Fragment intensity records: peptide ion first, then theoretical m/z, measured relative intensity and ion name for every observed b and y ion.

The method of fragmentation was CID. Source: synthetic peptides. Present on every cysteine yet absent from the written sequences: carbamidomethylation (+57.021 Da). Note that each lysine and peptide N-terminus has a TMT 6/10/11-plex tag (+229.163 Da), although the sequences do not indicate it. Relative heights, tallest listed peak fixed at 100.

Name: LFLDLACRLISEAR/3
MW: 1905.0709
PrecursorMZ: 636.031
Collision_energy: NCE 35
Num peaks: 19
246.1561 18 y2
343.2543 3 b1
462.2307 4 y4
490.3227 3 b2
575.3148 3 y5
594.8295 100 y10(2+)
603.4067 3 b3
609.8469 5 b8(2+)
652.3430 2 y11(2+)
666.3890 3 b9(2+)
688.3988 5 y6
708.8850 2 y12(2+)
718.4337 52 b4
722.9310 8 b10(2+)
766.4470 7 b11(2+)
782.4193 7 y13(2+)
831.5178 71 b5
866.4869 12 b13(2+)
902.5549 3 b6

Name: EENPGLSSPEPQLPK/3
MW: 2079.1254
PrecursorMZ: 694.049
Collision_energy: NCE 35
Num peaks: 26
359.2128 3 b1
376.2757 21 y1
406.2656 78 y5(2+)
470.7869 3 y6(2+)
473.3285 95 y2
488.2554 3 b2
519.3133 100 y7(2+)
562.8293 21 y8(2+)
586.4125 19 y3
602.2983 19 b3
606.3453 15 y9(2+)
662.8873 14 y10(2+)
714.4711 3 y4
739.9244 12 y12(2+)
756.3726 15 b5
796.9459 9 y13(2+)
811.5239 33 y5
861.4672 4 y14(2+)
869.4566 22 b6
940.5665 4 y6
956.4886 15 b7
1037.6193 33 y7
1043.5206 51 b8
1124.6512 1 y8
1211.6833 1 y9
1269.6160 27 b10

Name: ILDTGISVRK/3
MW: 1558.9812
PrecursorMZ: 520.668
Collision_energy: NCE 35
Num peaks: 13
343.2543 3 b1
359.7423 1 y4(2+)
376.2757 5 y1
456.3383 3 b2
495.3189 100 y7(2+)
552.8323 2 y8(2+)
571.3653 39 b3
592.8636 3 b9(2+)
609.3744 10 y9(2+)
672.4130 1 b4
729.4344 6 b5
842.5185 3 b6
929.5505 1 b7

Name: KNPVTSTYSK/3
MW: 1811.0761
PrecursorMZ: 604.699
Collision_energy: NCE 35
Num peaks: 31
294.2177 8 b1(2+)
313.6892 2 y3(2+)
351.2392 42 b2(2+)
376.2757 34 y1
399.7655 33 b3(2+)
449.2997 100 b4(2+)
458.2529 5 y6(2+)
463.3078 68 y2
499.8236 61 b5(2+)
507.7871 2 y7(2+)
543.3396 44 b6(2+)
556.3135 7 y8(2+)
587.4281 28 b1
593.8635 53 b7(2+)
613.3349 1 y9(2+)
626.3711 55 y3
675.3951 37 b8(2+)
701.4710 10 b2
718.9111 24 b9(2+)
727.4188 35 y4
798.5238 1 b3
814.4508 50 y5
897.5922 10 b4
915.4985 85 y6
998.6399 3 b5
1014.5669 4 y7
1085.6719 2 b6
1111.6196 11 y8
1186.7196 1 b7
1225.6626 4 y9
1349.7830 1 b8

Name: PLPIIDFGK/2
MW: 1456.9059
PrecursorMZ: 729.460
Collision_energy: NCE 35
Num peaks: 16
327.2230 2 b1
376.2757 7 y1
433.2972 8 y2
440.3070 50 b2
537.3598 3 b3
580.3656 73 y3
650.4438 18 b4
695.3926 18 y4
763.5280 9 b5
808.4766 16 y5
878.5549 58 b6
921.5607 4 y6
1018.6135 100 y7
1025.6233 3 b7
1082.6448 3 b8
1131.6975 5 y8

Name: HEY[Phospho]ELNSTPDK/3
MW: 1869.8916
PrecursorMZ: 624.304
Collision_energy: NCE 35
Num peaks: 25
248.6395 2 b2(2+)
294.6814 15 y3(2+)
345.2052 6 y4(2+)
367.2291 2 b1
370.1543 4 b3(2+)
376.2757 9 y1
434.6756 17 b4(2+)
491.3027 24 y2
496.2717 2 b2
502.2847 1 y7(2+)
548.2391 49 b6(2+)
566.8060 2 y8(2+)
588.3555 100 y3
591.7551 17 b7(2+)
642.2790 9 b8(2+)
689.4031 5 y4
690.8054 3 b9(2+)
739.3014 3 b3
748.3188 2 b10(2+)
776.4351 4 y5
868.3440 7 b4
890.4781 2 y6
981.4280 8 b5
1095.4709 4 b6
1283.5507 3 b8

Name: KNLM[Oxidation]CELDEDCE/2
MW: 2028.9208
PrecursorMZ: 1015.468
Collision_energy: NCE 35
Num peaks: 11
587.4281 12 b1
625.8355 12 b6(2+)
682.3776 12 b7(2+)
701.4710 6 b2
739.8910 100 b8(2+)
804.4123 25 b9(2+)
814.5551 12 b3
861.9258 88 b10(2+)
941.9411 31 b11(2+)
961.5905 12 b4
1250.6637 6 b6

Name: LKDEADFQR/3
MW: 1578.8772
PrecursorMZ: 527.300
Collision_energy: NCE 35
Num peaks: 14
175.1190 4 y1
343.2543 2 b1
350.7597 2 b2(2+)
408.2732 47 b3(2+)
450.2459 38 y3
472.7945 11 b4(2+)
508.3130 6 b5(2+)
565.8265 100 b6(2+)
619.3223 4 y8(2+)
636.3100 4 y5
639.3607 10 b7(2+)
703.3900 14 b8(2+)
765.3526 15 y6
880.3795 1 y7

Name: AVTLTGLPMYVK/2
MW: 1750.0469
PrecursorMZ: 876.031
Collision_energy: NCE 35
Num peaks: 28
301.2073 22 b1
376.2757 74 y1
400.2757 31 b2
475.3441 27 y2
490.2960 10 y6(2+)
501.3234 27 b3
518.8068 1 y7(2+)
569.3306 14 y8(2+)
614.4075 31 b4
625.8726 1 y9(2+)
638.4075 24 y3
676.3965 10 y10(2+)
715.4551 39 b5
725.9307 8 y11(2+)
769.4479 19 y4
772.4766 70 b6
866.5007 100 y5
885.5607 50 b7
979.5848 16 y6
982.6135 4 b8
1036.6062 39 y7
1113.6539 12 b9
1137.6539 43 y8
1250.7380 16 y9
1276.7173 19 b10
1351.7856 30 y10
1375.7856 24 b11
1450.8541 7 y11

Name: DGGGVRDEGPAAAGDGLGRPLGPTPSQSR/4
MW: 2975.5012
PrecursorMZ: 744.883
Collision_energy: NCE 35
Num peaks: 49
345.1971 6 b1
386.2192 3 b6(2+)
443.7326 15 b7(2+)
508.2539 13 b8(2+)
516.2615 2 b4
520.2802 2 y10(2+)
536.7646 4 b9(2+)
574.2944 3 y5
585.2911 1 b10(2+)
615.3300 3 b5
620.8096 3 b11(2+)
626.8415 3 y12(2+)
635.6694 1 y20(3+)
646.6591 34 b19(3+)
656.3282 8 b12(2+)
675.3420 1 y6
691.8467 7 b13(2+)
711.8942 100 y14(2+)
716.7047 4 b21(3+)
720.3575 2 b14(2+)
736.0331 5 y23(3+)
768.0627 1 b23(3+)
769.4077 3 y15(2+)
772.3948 3 y7
777.8709 75 b15(2+)
788.0668 1 y24(3+)
797.9185 7 y16(2+)
801.7453 8 b24(3+)
806.3817 8 b16(2+)
829.4163 7 y8
833.4370 9 y17(2+)
834.0963 2 b25(3+)
840.0967 1 y26(3+)
859.1039 1 y27(3+)
862.9237 6 b17(2+)
868.9556 7 y18(2+)
878.1111 18 y28(3+)
886.4580 1 b7
891.4344 3 b18(2+)
904.4741 3 y19(2+)
905.7931 4 b27(3+)
934.8038 8 b28(3+)
942.5003 5 y9
953.0005 6 y20(2+)
981.5112 22 y21(2+)
1015.5006 1 b8
1039.5531 17 y10
1046.0325 6 y22(2+)
1103.5460 3 y23(2+)

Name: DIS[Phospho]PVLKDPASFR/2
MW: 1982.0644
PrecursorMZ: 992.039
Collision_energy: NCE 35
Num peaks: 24
345.1971 8 b1
409.2194 2 y3
458.2812 3 b2
577.3093 100 y5
581.8427 1 y8(2+)
625.2796 1 b3
646.3750 2 b7(2+)
679.9033 4 y10(2+)
692.3362 4 y6
722.3323 2 b4
752.4149 2 b9(2+)
763.4025 4 y11(2+)
819.9445 8 y12(2+)
821.4008 6 b5
831.4494 4 b11(2+)
904.9836 4 b12(2+)
934.4848 35 b6
1049.5941 6 y7
1162.6782 5 y8
1291.7427 5 b7
1358.7993 30 y10
1406.7697 44 b8
1638.8818 3 y12
1808.9600 2 b12

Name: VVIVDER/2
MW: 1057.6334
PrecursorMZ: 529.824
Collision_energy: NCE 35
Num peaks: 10
175.1190 8 y1
304.1616 73 y2
329.2386 4 b1
428.3070 4 b2
541.3911 4 b3
631.3409 1 y5
640.4595 4 b4
730.4094 3 y6
755.4865 100 b5
884.5291 5 b6